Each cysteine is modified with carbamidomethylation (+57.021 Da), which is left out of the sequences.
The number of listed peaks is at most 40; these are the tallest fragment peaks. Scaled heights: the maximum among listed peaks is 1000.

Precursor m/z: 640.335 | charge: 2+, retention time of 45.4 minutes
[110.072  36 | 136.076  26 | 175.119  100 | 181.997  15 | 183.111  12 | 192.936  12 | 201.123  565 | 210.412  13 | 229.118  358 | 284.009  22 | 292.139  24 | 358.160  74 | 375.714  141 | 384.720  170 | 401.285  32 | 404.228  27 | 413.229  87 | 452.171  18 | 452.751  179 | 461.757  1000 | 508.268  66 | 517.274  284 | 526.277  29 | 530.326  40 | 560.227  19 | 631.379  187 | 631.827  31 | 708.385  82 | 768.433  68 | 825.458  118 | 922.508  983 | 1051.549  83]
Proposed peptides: {"DLEPGHTELLR": 0.99}
PTMs: none
Calculated monoisotopic mass: 1278.6568 Da
Matched intensity: 94%
Source protein: FAS-associated death domain protein (FADD, Q13158)
Location: 54-64
Protein's organism: Homo sapiens
Observed mass: 1278.655 Da
Fragment annotation: imm(H) 110.072, y1 175.119, a2 201.123, b2 229.118, internal PGH 292.139, b3 358.160, y6-H2O^2 375.714, y6^2 384.720, y3 401.285, y7-H2O^2 404.228, y7^2 413.229, y8-H2O^2 452.751, y8^2 461.757, y9-H2O^2 517.274, y9^2 526.277, y4 530.326, y5 631.379, precursor-NH3^2 631.827, y6 768.433, y7 825.458, y8 922.508, y9 1051.549

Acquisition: Sampled organism(s): Homo sapiens. MS/MS fragmentation: HCD.